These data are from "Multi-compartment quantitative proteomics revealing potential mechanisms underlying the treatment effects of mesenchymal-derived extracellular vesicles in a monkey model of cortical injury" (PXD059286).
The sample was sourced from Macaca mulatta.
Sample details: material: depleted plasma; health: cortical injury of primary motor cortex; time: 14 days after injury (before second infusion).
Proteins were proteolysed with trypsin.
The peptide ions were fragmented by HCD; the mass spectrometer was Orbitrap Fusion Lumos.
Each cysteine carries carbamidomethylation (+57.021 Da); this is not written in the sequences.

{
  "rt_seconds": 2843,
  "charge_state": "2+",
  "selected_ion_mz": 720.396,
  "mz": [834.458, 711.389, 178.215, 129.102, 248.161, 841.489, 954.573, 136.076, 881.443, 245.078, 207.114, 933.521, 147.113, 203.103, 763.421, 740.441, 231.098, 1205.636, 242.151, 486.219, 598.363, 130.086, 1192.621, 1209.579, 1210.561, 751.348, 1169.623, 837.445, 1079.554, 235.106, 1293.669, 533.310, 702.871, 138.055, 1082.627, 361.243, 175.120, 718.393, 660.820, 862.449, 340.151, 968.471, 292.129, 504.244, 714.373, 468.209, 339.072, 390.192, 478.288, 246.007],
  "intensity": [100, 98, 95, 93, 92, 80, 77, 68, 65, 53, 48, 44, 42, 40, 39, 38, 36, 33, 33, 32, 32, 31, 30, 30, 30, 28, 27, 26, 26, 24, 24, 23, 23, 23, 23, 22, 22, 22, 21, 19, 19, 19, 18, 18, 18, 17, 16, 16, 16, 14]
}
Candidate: EDLQLTHNKITK [0.99]
Modifications: none
Formula: C62H106N18O21
Calculated mass: 1438.7780 Da
Explained intensity: 47%
Bond coverage: 8 of 11
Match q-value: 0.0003
Source protein: Lumican (LUM, F6PRP0)
Position in protein: 140-151
Assignments: precursor-H2O²⁺ at 711.389, y1-H2O at 129.102, y2 at 248.161, y7 at 841.489, y8 at 954.573, b2 at 245.078, y1 at 147.113, y6 at 740.441, LQ internal at 242.151, b4 at 486.219, y10²⁺ at 598.363, y1-NH3 at 130.086, b10 at 1192.621, b9 at 1079.554, b11 at 1293.669, y9-NH3²⁺ at 533.310, y9 at 1082.627, y3 at 361.243, b3-H2O at 340.151, b4-H2O at 468.209